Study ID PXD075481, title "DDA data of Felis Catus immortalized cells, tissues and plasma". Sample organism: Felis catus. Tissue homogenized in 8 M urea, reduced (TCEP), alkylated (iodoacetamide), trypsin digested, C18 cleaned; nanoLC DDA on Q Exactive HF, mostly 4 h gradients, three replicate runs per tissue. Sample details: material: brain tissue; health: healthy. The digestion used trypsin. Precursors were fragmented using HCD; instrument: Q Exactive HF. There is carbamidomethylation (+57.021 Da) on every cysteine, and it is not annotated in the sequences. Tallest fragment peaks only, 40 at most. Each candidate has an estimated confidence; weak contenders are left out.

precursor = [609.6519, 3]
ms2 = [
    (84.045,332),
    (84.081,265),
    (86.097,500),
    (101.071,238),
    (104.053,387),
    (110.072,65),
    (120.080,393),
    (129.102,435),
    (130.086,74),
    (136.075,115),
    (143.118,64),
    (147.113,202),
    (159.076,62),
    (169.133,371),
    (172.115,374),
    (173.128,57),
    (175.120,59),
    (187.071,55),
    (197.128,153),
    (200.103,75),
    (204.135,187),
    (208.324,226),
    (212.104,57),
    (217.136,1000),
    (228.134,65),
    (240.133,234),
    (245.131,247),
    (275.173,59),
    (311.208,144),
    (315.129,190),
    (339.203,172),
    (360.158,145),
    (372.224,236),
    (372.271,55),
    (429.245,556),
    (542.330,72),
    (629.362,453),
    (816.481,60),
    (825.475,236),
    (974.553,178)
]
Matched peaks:
147.11 → y1
204.14 → y2
275.17 → y3
372.22 → y4
429.25 → y5
542.33 → y6
629.36 → y7
825.48 → y9
245.13 → b2
360.16 → b3
129.10 → y1-H2O
130.09 → y1-NH3
217.14 → a2
159.08 → internal-DA-CO
169.13 → internal-PV-CO
187.07 → internal-DA
197.13 → internal-PV
200.10 → internal-AQ
228.13 → internal-QV
315.13 → internal-DAQ
339.20 → internal-IGPA
84.05 → imm Q-NH3
84.08 → imm K-NH3
86.10 → imm L/I
101.07 → imm Q
104.05 → imm M
Candidate sequences:
1) MLDAQVQTDPVSIGPAGK - very high
Mods: none; Formula: C78H131N21O27S; Calculated mass: 1825.9244 Da; Matched intensity: 76%; Bonds covered: 10 of 17; Protein's organism: Felis catus